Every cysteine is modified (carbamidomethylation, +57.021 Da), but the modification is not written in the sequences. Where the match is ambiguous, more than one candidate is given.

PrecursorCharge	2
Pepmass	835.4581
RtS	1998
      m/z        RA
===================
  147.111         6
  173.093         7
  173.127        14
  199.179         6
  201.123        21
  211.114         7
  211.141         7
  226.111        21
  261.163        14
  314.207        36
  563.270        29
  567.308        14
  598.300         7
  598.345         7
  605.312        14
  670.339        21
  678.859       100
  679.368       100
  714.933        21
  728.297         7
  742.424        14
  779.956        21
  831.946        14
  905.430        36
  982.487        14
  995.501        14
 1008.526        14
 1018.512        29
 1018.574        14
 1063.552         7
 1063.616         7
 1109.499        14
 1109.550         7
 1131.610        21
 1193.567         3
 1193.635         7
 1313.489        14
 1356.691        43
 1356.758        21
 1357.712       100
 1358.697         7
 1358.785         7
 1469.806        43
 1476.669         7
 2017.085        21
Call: SLLPQLLDNLSNTNK
Match probability: 99%
Calculated mass: 1668.9046 Da
Precursor error: -1.8 ppm
Share of listed intensity explained: 41%
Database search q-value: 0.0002
Interpreted peaks: {"147.111": "y1+", "173.127": "a2+", "201.123": "b2+", "314.207": "b3+", "563.270": "y5+", "670.339": "y12-NH3++", "678.859": "y12++", "905.430": "y8+", "1018.512": "y9+", "1131.610": "y10+", "1356.691": "y12+", "1469.806": "y13+"}

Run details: The sample: organism: Schwanniomyces etchellsii; strain: CECT 11406; material: yeast cells. Cleaved with trypsin. What were the spectra measured on? TripleTOF 6600+.